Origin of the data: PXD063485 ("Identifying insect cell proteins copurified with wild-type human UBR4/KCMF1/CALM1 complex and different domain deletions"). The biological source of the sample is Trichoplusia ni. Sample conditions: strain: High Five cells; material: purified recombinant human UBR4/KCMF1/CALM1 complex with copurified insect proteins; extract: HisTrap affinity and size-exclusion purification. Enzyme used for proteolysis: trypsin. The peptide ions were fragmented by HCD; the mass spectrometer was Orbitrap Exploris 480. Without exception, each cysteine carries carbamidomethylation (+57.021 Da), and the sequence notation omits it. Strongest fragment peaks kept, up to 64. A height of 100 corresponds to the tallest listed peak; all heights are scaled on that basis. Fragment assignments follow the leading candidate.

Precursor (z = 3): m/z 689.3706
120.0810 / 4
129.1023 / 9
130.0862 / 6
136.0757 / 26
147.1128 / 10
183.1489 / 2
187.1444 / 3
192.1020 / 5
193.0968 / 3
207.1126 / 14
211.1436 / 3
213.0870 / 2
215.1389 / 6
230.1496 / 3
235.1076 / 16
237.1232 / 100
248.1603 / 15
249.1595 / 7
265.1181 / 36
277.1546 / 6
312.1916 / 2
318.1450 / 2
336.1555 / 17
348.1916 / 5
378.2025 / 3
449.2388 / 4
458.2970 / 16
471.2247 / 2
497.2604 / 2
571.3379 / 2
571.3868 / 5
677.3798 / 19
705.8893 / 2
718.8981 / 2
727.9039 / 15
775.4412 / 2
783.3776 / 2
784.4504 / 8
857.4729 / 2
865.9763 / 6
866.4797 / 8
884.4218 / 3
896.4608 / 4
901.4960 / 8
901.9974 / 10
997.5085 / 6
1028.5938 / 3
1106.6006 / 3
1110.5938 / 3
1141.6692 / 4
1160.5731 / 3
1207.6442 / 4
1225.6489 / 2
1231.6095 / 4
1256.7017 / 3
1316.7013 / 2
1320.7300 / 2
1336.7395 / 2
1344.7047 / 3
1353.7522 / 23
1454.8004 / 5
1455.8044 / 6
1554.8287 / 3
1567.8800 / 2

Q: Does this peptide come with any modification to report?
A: Negative.

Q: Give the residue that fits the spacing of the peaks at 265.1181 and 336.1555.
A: Difference 71.0374, in line with alanine (A) (residue mass 71.0371).

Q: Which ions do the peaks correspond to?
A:
mz,ion
129.1023,y(1)-H2O
130.0862,y(1)-NH3
136.0757,immonium Y
147.1128,y(1)
183.1489,internal-IP-CO
187.1444,internal-LT-CO
207.1126,internal-YA-CO
211.1436,internal-IP
213.0870,internal-PD
215.1389,internal-LT
230.1496,y(2)-H2O
235.1076,internal-YA
237.1232,a(2)
248.1603,y(2)
249.1595,internal-YL-CO
265.1181,b(2)
277.1546,internal-YL
312.1916,internal-LTP
318.1450,b(3)-H2O
336.1555,b(3)
348.1916,internal-AYL
378.2025,internal-YLT
449.2388,internal-AYLT
458.2970,y(4)
571.3379,y(9)(2+)
571.3868,y(5)
677.3798,y(11)(2+)
718.8981,y(12)-H2O(2+)
727.9039,y(12)(2+)
775.4412,y(13)-H2O(2+)
783.3776,internal-PDLWRD
784.4504,y(13)(2+)
865.9763,y(14)(2+)
866.4797,y(14)(2+) iso1
901.4960,y(15)(2+)
901.9974,y(15)(2+) iso1
1028.5938,y(8)
1141.6692,y(9)
1256.7017,y(10)
1353.7522,y(11)
1454.8004,y(12)
1455.8044,y(12) iso1
1567.8800,y(13)

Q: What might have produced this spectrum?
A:
  TYAYLTPDLWRDIPLTK: 0.99

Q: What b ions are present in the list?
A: b2 and b3.

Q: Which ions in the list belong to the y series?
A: y1, y2, y4, y5, y8, y9, y10, y11, y12, y13, y14 and y15.